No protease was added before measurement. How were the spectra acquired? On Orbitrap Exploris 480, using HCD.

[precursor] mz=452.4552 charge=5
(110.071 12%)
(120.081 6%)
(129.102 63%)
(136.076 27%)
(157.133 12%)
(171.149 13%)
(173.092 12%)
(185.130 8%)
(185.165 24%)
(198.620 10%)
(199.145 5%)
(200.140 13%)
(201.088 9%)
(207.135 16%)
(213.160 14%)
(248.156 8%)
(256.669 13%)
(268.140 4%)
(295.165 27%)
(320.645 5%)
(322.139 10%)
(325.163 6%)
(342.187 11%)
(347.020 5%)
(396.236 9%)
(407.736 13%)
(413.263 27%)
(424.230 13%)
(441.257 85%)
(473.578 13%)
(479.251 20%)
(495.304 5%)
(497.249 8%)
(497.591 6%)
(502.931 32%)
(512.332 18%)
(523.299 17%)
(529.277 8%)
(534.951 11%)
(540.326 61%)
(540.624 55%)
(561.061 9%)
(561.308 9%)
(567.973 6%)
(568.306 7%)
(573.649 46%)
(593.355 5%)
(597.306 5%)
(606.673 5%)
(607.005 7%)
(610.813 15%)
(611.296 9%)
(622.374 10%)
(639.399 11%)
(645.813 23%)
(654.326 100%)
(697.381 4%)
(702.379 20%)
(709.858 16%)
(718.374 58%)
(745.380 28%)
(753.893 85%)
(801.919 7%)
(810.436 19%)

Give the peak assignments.
| m/z | ion |
|---|---|
| 407.736 | y6 2+ |
| 529.277 | y8 2+ |
| 610.813 | y9 2+ |
| 654.326 | y10 2+ |
| 718.374 | y11 2+ |
| 479.251 | y11 3+ |
| 753.893 | y12 2+ |
| 502.931 | y12 3+ |
| 810.436 | y13 2+ |
| 540.624 | y13 3+ |
| 573.649 | y14 3+ |
| 606.673 | y15 3+ |
| 342.187 | b3 |
| 441.257 | b4 |
| 540.326 | b5 |
| 639.399 | b6 |
| 645.813 | y10-NH3 2+ |
| 709.858 | y11-NH3 2+ |
| 745.380 | y12-NH3 2+ |
| 801.919 | y13-NH3 2+ |
| 268.140 | b2-NH3 |
| 325.163 | b3-NH3 |
| 424.230 | b4-NH3 |
| 523.299 | b5-NH3 |
| 622.374 | b6-NH3 |
| 413.263 | a4 |
| 512.332 | a5 |
| 157.133 | int LA-CO |
| 171.149 | int VV-CO |
| 185.130 | int LA |
| 185.165 | int VL-CO |
| 199.145 | int VV |
| 200.140 | int AK |
| 213.160 | int VL |
| 136.076 | Y immonium |
| 607.005 | y15 3+ 13C |

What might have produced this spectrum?
QRGVVVLAKSYNEQRIRQN
Confidence: 0.99

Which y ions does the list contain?
y6, y8, y9, y10, y11, y12, y13, y14 and y15.

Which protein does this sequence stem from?
Aldo-keto reductase family 1 member C1 (AKR1C1, Q04828, Homo sapiens), residues 262 to 280; number of other genes with the same peptide: 2.